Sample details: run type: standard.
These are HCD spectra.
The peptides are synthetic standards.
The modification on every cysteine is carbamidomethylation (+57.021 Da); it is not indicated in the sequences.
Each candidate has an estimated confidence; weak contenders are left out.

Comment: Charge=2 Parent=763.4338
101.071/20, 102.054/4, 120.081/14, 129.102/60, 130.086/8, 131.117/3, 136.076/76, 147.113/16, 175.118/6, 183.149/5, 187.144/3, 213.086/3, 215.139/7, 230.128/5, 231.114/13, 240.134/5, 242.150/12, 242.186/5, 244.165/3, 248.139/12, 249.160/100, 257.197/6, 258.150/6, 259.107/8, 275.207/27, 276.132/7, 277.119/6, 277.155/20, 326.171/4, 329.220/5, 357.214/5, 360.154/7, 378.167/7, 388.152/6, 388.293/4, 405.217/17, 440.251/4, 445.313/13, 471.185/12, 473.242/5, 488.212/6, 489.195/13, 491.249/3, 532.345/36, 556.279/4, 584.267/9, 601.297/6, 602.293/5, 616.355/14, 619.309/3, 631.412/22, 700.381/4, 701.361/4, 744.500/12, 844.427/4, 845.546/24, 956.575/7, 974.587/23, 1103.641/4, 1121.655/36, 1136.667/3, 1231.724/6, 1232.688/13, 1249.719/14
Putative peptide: YIQFETLVSGIKK - 99%
Modifications: none
Molecular formula: C72H116N16O20
Cleavages seen: 11 of 12
Precursor neutral mass: 1524.853 Da
Stretches of unproven order: Y1-I2
Ions assigned: 101.071 imm. Q | 102.054 imm. E | 120.081 imm. F | 129.102 y1-H2O | 130.086 y1-NH3 | 136.076 imm. Y | 147.113 y1 | 187.144 int. TL-CO | 215.139 int. TL | 242.150 int. IQ | 242.186 int. IK | 248.139 int. QF-CO | 249.160 a2 | 257.197 y2-H2O | 259.107 int. FE-H2O | 275.207 y2 | 276.132 int. QF | 277.119 int. FE | 277.155 b2 | 357.214 int. LVSG | 360.154 int. FET-H2O | 378.167 int. FET | 388.293 y3 | 405.217 b3 | 445.313 y4 | 491.249 int. FETL | 532.345 y5 | 616.355 y11-H2O(2+) | 631.412 y6 | 744.500 y7 | 845.546 y8 | 956.575 y9-H2O | 974.587 y9 | 1103.641 y10-H2O | 1121.655 y10 | 1232.688 y11-NH3 | 1249.719 y11